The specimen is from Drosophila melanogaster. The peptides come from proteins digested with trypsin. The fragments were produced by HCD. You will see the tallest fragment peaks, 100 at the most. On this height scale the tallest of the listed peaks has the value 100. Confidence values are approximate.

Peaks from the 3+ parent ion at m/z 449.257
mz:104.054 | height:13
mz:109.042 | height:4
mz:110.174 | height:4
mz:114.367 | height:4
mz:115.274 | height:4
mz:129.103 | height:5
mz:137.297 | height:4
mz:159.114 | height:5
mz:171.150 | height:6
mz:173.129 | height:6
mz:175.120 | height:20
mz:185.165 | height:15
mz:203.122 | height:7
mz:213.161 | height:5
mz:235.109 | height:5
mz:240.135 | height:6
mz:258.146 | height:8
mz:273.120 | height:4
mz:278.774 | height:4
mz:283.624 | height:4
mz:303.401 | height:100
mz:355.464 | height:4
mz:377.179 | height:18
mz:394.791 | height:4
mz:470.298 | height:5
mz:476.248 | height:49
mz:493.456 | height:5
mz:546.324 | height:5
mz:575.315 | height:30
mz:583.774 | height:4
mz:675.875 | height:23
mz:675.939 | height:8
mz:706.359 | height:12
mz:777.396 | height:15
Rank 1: LVGSLVAMVVSDR
Reliability: near certain, 99%
Competing matches: none
PTMs: none
Molecular formula: C58H104N16O18S
Theoretical neutral mass: 1344.7435 Da
Matched intensity: 48%
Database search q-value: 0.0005
Taxon: Drosophila melanogaster
Peak annotations: 104.05 = immonium M | 175.12 = y_1 | 185.17 = a_2 | 213.16 = b_2 | 240.14 = internal GSL-H2O | 258.15 = internal GSL | 273.12 = y_2-NH3 | 377.18 = y_3 | 470.30 = b_5 | 476.25 = y_4 | 575.32 = y_5 | 706.36 = y_6 | 777.40 = y_7